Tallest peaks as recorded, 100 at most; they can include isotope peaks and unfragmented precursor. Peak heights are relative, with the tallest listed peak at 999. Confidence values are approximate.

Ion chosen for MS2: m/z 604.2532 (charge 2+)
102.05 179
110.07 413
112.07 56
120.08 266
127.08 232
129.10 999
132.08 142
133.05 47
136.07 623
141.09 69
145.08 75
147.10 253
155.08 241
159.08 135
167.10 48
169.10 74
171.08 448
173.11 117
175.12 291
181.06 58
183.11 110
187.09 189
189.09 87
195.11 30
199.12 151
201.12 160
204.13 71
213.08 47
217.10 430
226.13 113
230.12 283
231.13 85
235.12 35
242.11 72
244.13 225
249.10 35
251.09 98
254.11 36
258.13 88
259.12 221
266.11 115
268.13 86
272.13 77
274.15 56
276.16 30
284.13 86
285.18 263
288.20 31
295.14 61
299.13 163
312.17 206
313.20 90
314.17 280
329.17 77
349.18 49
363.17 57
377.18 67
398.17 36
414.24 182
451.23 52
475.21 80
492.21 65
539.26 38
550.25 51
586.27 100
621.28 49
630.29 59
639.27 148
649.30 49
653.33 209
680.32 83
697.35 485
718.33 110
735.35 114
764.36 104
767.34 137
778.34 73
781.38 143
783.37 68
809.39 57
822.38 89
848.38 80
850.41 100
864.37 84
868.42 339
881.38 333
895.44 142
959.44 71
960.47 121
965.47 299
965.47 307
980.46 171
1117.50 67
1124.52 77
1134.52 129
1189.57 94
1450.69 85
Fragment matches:
  175.12 y1 +R
  377.18 y3 +SD
  492.21 y4 +D
  639.27 y5 +F
  767.34 y6 +Q
  881.38 y7 +N
  272.13 y2-18
  299.13 a2
  120.08 imm F
  136.07 imm Y
Ranked matches:
* YYNQFDSDR (0.90)
Formula: C53H70N14O19; Intensity explained: 15%; Neutral mass: 1206.492 Da; Specificity: one end was not made by the enzyme

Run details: Digestion was done with trypsin.